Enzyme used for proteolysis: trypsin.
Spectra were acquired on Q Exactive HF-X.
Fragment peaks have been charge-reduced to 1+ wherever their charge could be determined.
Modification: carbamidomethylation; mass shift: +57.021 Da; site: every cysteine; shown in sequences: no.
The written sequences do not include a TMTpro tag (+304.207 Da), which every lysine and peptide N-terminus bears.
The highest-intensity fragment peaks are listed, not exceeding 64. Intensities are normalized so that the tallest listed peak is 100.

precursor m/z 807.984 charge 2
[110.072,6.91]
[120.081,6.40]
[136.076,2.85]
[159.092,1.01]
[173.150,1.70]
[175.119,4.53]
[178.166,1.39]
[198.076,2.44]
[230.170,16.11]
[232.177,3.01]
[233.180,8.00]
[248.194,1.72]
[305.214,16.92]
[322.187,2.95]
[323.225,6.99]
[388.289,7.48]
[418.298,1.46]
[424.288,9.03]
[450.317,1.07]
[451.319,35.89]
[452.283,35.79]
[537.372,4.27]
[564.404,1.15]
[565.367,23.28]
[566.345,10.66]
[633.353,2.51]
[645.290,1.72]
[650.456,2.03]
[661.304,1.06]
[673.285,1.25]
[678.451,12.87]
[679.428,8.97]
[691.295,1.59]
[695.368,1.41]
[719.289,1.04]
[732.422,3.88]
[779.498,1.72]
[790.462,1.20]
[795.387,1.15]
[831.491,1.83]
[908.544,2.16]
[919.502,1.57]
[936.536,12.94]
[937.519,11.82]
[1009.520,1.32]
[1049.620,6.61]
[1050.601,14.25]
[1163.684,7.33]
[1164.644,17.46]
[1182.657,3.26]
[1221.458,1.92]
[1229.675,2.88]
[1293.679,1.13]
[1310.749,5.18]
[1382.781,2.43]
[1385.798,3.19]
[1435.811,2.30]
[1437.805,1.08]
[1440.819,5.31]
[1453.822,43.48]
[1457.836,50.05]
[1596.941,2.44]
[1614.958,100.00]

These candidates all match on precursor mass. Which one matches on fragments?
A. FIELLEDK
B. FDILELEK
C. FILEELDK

C

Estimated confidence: secure, 99%
Peak labels: 120.081: F immonium, 305.214: whole tag, 424.288: a1, 451.319: y1, 452.283: b1, 537.372: a2, 565.367: b2, 566.345: y2, 650.456: a3, 678.451: b3, 679.428: y3, 790.462: y4-H2O, 908.544: a5, 919.502: y5-H2O, 936.536: b5, 937.519: y5, 1049.620: b6, 1050.601: y6, 1163.684: y7, 1164.644: b7, 1614.958: precursor